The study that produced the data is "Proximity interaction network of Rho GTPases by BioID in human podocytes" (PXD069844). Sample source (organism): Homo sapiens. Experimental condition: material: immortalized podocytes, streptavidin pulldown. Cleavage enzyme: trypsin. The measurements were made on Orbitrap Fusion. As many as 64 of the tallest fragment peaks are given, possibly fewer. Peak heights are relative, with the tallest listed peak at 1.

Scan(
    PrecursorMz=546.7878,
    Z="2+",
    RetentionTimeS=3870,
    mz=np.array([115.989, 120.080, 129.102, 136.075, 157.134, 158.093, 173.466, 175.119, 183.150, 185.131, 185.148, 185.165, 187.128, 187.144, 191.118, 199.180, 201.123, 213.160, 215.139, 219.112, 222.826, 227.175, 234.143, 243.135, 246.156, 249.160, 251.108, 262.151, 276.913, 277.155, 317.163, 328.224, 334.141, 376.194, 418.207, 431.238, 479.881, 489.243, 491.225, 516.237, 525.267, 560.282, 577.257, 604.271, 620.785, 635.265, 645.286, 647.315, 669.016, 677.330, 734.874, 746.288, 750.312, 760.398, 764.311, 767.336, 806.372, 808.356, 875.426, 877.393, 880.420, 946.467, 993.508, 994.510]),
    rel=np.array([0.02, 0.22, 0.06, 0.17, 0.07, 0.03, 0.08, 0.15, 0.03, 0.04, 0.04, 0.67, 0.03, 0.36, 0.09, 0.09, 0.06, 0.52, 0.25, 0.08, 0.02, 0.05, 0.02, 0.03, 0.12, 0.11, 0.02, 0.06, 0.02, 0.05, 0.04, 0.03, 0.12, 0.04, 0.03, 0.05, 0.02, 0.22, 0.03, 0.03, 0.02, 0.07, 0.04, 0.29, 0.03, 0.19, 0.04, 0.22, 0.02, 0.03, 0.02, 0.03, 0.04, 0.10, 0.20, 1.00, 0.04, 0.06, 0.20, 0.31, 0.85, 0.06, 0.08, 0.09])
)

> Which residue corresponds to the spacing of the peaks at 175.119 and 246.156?
Observed 71.037, residue mass 71.037, matched to alanine (A).

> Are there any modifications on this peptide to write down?
No, none.

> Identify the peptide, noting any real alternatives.
VLIYDNEAR (high)

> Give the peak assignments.
mz,ion
136.08,immonium Y
158.09,y1-NH3
175.12,y1
185.17,a2
199.18,LI-CO internal
213.16,b2
227.18,LI internal
246.16,y2
249.16,IY-CO internal
277.16,IY internal
489.24,y4
604.27,y5
750.31,y6-NH3
767.34,y6
880.42,y7
993.51,y8
994.51,y8 13C
Probably co-isolated: FADLSEAANR (2+, m/z 547.27): b2 219.11, b3 334.14, y4 431.24, y5 560.28, y6 647.32, y7 760.40, y8 875.43, y9 946.47